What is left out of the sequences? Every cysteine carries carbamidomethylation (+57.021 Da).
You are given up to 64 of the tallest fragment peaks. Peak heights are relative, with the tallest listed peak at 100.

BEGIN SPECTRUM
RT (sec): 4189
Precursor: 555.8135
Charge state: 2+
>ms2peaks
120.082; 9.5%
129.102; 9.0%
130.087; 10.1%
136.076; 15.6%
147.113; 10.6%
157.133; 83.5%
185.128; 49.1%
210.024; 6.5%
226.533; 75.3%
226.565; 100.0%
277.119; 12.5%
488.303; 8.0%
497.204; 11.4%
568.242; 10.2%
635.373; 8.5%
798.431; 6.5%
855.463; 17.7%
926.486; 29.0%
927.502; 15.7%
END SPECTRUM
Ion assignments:
147.113 → y1 +K
488.303 → y4 +EIV
635.373 → y5 +F
798.431 → y6 +Y
855.463 → y7 +G
926.486 → y8 +A
185.128 → b2 +AL
129.102 → y1-H2O
130.087 → y1-NH3
157.133 → a2
277.119 → int. FE
497.204 → int. GYFE
120.082 → imm F
136.076 → imm Y
Proposed peptide: ALAGYFEIVK
Confidence in the match: 99%
Also possible: none close
Chemical formula: C54H83N11O14; Monoisotopic mass: 1109.6121 Da; Mass error: +0.3 ppm; Explained intensity: 58%; Bonds covered: 6 of 9; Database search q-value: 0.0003; Source protein: PCI domain-containing protein (FOMPIDRAFT_1146329, S8E7A2); Position in protein: 321-330; Measured neutral mass: 1109.612 Da; Residues the ladder does not order: A1-L2, E7-V9

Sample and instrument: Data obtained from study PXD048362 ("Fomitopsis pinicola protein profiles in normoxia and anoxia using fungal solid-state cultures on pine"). Sample source (organism): Fomitopsis pinicola. Peptides were produced with trypsin as the protease. Measurements were performed with Orbitrap Exploris 480 as the instrument.